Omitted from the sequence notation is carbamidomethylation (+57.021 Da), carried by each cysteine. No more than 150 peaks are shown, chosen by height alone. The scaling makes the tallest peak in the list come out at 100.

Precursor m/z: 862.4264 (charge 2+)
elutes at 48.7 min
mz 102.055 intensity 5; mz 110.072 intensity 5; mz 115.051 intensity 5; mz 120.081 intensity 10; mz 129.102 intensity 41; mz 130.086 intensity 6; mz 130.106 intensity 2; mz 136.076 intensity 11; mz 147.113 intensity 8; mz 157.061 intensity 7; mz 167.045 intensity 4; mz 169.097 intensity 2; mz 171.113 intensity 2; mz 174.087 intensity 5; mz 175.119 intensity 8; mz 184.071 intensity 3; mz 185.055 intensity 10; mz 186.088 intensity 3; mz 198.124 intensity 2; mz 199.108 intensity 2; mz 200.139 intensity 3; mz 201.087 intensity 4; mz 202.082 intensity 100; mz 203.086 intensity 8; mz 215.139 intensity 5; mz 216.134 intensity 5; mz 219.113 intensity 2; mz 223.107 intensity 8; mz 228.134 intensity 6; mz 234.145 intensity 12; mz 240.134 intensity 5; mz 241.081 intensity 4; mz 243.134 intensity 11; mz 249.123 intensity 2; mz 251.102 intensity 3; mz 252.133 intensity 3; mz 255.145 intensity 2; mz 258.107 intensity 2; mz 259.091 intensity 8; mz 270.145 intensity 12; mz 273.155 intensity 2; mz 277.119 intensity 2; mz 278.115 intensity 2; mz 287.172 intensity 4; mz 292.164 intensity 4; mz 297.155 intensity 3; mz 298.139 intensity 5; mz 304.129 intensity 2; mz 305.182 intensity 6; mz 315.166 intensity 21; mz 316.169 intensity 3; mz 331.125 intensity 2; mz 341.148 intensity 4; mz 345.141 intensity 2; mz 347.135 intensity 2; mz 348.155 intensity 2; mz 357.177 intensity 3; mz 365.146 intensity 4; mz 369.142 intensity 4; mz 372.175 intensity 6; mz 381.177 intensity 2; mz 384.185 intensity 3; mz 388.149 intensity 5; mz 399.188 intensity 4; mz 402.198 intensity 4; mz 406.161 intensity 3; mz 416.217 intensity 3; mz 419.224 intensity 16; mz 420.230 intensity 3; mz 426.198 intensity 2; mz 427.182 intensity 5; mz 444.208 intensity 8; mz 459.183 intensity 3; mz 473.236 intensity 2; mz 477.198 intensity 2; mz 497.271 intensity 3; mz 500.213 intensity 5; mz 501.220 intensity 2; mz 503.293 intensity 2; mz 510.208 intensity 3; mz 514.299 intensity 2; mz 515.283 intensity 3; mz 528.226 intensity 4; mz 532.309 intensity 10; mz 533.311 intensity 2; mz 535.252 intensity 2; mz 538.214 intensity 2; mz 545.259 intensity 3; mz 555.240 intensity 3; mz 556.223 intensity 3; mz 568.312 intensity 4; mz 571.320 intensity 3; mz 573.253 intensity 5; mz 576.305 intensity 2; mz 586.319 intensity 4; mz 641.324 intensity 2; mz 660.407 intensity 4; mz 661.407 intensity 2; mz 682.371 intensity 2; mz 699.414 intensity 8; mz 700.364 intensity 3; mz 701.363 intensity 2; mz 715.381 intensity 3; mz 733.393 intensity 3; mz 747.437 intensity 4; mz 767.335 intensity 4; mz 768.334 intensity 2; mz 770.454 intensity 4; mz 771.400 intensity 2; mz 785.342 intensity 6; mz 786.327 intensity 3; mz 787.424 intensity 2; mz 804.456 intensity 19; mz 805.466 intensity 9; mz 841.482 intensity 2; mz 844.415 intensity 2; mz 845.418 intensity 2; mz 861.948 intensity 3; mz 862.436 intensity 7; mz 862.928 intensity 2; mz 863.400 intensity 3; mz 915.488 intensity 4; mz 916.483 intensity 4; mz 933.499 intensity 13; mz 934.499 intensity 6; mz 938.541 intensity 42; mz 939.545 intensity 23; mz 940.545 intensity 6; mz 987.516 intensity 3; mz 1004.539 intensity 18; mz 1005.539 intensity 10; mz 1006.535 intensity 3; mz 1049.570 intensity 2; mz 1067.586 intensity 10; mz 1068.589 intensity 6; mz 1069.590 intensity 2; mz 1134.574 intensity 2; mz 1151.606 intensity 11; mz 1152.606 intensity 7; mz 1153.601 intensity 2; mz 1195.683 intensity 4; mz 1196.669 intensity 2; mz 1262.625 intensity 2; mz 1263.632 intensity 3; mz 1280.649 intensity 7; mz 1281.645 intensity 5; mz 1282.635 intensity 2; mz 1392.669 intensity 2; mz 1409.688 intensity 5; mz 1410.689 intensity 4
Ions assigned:
102.06 → imm E
120.08 → imm F
129.10 → y1-H2O+
130.09 → y1-NH3+
130.11 → y1-H2O+ M+1
147.11 → y1+
174.09 → a2+
184.07 → b2-H2O+
185.06 → b2-NH3+
186.09 → int NA
200.14 → int NI-CO
201.09 → int AE
202.08 → b2+
203.09 → b2+ M+1
215.14 → int IE-CO
216.13 → y2-H2O+
219.11 → int FA
228.13 → int NI
234.15 → y2+
241.08 → int EE-H2O
243.13 → int IE
249.12 → int EF-CO
255.15 → int GSK-H2O
258.11 → int AEG
259.09 → int EE
273.16 → int GSK
277.12 → int EF
287.17 → a3+
297.16 → b3-H2O+
298.14 → b3-NH3+
305.18 → y3+
315.17 → b3+
316.17 → b3+ M+1
345.14 → int AEGS
348.16 → int EFA
357.18 → int NIE
372.18 → int IEE
388.15 → int EEF-H2O
402.20 → y4-NH3+
406.16 → int EEF
419.22 → y4+
420.23 → y4+ M+1
426.20 → b4-H2O+
427.18 → b4-NH3+
444.21 → b4+
477.20 → int EEFA
514.30 → y5-H2O+
515.28 → y5-NH3+
532.31 → y5+
533.31 → y5+ M+1
545.26 → a5+
555.24 → b5-H2O+
556.22 → b5-NH3+
573.25 → b5+
576.31 → y11++
660.41 → y6+
661.41 → y6+ M+1
747.44 → y7+
787.42 → y8-NH3+
804.46 → y8+
805.47 → y8+ M+1
915.49 → y9-H2O+
933.50 → y9+
934.50 → y9+ M+1
987.52 → y10-NH3+
1004.54 → y10+
1005.54 → y10+ M+1
1006.54 → y10+ M+2
1134.57 → y11-NH3+
1151.61 → y11+
1152.61 → y11+ M+1
1153.60 → y11+ M+2
1262.63 → y12-H2O+
1263.63 → y12-NH3+
1280.65 → y12+
1281.65 → y12+ M+1
1392.67 → y13-NH3+
1409.69 → y13+
1410.69 → y13+ M+1
Possible sequences:
#1 SNIEEFAEGSKINASK	99%
Matched intensity: 64%; From protein: Heterogeneous nuclear ribonucleoprotein D-like (HNRNPDL, O14979); Position in protein: 127-142; Observed mass: 1722.838 Da

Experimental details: The sample originates from Homo sapiens. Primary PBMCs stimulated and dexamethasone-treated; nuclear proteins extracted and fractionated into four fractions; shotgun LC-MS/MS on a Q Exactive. Experimental condition: material: peripheral blood mononuclear cells; treatment: inflammatory stimulation plus dexamethasone; extract: nuclear proteins; method: Q Exactive LC-MS/MS. The peptide ions were fragmented by HCD.